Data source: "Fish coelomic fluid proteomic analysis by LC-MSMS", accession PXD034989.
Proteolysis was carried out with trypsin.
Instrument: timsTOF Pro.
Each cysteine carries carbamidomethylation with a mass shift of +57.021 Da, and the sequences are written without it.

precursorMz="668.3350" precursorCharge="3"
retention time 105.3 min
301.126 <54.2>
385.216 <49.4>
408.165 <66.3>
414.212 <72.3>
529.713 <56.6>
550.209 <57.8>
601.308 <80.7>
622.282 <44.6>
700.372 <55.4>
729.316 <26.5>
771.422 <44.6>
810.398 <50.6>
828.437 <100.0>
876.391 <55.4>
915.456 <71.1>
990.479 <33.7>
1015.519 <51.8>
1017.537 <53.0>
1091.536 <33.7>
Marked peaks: 601.31 is y5, 700.37 is y6 +V, 771.42 is y7 +A, 828.44 is y8 +G, 915.46 is y9 +S, 301.13 is b2 +YH, 414.21 is b3 +I, 729.32 is b6 +GEE, 876.39 is b7 +F
Top candidate: YHIGEEFLVSGAVTSHTR [99%]
Mods: none; Calculated mass: 2001.9908 Da; Mass error: -3.8 ppm; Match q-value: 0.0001; Neutral mass: 2001.983 Da